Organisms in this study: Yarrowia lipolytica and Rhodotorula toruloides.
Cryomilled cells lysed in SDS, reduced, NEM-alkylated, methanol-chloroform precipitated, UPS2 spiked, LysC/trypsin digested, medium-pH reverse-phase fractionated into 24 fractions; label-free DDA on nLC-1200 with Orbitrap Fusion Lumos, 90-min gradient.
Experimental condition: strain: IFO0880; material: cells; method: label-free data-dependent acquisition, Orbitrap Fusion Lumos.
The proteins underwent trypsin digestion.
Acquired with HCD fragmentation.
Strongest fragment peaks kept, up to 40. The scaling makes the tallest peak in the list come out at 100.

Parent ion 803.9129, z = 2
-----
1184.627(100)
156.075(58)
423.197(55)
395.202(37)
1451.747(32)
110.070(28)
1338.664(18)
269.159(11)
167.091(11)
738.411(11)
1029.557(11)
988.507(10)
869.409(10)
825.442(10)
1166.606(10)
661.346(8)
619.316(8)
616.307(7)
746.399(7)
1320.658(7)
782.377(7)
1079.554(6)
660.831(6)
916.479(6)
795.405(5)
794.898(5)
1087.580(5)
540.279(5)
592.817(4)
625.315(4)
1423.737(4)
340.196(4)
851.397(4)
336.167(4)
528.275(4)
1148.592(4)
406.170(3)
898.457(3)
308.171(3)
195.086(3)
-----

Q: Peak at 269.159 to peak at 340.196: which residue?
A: They sit 71.037 apart, and that matches alanine (A) (residue mass 71.037).

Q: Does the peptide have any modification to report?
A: No, none.

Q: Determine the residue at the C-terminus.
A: Histidine, i.e. H.

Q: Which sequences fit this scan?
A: DLGHPVYSPLSTAIH
Confidence: 99%

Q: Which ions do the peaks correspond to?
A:
110.070 H immonium
156.075 y1
167.091 GH-CO internal
195.086 GH internal
269.159 y2
308.171 LGH internal
340.196 y3
395.202 a4
423.197 b4
528.275 y5
540.279 b10 2+
592.817 y11 2+
619.316 b6
625.315 b12-H2O 2+
660.831 b13-H2O 2+
661.346 y12 2+
738.411 y7
746.399 y14 2+
782.377 b7
795.405 parent-NH3 2+
825.442 y8
851.397 b8-H2O
869.409 b8
988.507 y9
1079.554 b10
1087.580 y10
1184.627 y11
1320.658 b13-H2O
1338.664 b13
1451.747 b14

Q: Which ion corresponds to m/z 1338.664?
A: m/z 1338.664 represents b13, namely the first 13 residues (DLGHPVYSPLSTA), charge 1+.

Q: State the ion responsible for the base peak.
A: The peak at m/z 1184.627 is assigned to y11, which represents the last 11 residues (PVYSPLSTAIH), charge 1+.